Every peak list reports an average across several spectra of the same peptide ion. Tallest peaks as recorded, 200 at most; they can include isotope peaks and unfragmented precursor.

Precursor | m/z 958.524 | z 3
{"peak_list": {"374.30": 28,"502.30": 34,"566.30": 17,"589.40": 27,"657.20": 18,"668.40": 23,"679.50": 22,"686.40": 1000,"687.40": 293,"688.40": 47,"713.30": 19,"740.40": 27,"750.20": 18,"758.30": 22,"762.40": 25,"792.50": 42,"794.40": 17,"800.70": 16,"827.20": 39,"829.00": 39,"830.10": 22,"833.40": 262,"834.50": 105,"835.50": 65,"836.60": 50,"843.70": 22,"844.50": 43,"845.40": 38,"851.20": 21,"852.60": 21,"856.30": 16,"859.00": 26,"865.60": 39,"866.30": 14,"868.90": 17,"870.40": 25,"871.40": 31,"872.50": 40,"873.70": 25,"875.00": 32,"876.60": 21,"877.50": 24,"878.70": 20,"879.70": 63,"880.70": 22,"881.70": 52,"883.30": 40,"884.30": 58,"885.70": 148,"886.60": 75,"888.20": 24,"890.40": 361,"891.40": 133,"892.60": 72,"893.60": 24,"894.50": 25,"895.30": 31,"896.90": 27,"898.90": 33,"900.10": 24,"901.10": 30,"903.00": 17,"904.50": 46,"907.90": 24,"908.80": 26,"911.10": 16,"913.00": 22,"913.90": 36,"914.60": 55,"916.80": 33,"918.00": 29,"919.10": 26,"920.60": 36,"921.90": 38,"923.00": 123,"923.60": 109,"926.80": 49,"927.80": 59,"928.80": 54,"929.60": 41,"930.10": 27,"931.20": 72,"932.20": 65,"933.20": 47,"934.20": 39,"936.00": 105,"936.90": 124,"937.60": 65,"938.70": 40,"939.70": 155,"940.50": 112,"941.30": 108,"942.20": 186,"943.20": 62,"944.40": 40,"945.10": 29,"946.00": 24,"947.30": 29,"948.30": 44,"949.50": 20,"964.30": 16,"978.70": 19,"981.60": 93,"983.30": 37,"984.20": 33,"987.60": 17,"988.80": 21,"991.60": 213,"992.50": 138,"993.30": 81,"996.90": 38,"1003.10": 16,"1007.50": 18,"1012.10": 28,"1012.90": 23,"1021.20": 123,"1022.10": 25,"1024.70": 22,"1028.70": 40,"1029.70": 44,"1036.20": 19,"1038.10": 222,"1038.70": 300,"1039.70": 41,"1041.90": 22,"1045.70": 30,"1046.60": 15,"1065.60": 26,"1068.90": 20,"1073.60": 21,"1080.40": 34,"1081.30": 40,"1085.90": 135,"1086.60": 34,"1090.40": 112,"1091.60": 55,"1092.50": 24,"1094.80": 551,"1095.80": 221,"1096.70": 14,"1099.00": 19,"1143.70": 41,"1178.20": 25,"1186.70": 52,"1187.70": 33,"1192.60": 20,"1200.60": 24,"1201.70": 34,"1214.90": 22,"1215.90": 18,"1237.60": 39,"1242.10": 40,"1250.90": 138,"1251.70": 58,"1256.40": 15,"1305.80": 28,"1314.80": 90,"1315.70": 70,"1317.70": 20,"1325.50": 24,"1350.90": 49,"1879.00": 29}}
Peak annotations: 374.30 -> y3; 502.30 -> y5; 589.40 -> y6; 686.40 -> y7; 833.40 -> y8; 890.40 -> y9; 991.60 -> y10; 1090.40 -> y11; 1237.60 -> y12; 566.30 -> b5; 679.50 -> b6; 792.50 -> b7; 942.20 -> b17++; 1021.20 -> b19++; 1094.80 -> b20++; 1250.90 -> b24++; 1314.80 -> b25++; 1085.90 -> b20-H2O++; 687.40 -> y7 iso1; 834.50 -> y8 iso1; 891.40 -> y9 iso1; 1091.60 -> y11 iso1
Assignment: ISHEVLLPVLSFLTSFVTGFPSGAQAR
Reliability: high
Modified residues: none
Elemental formula: C134H209N33O37
Monoisotopic mass: 2872.5487 Da
Bonds covered: 13 of 26
Source protein: WD repeat-containing protein 81 (Wdr81, D4A929)
Residues: 1360-1386
Organism: Rattus norvegicus
Order not shown by the fragments: I1-V5, P8-S15, G23-A24, A26-R27

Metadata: Species: Rattus norvegicus. These are CID spectra. Fragment m/z values are accurate only to about 0.5.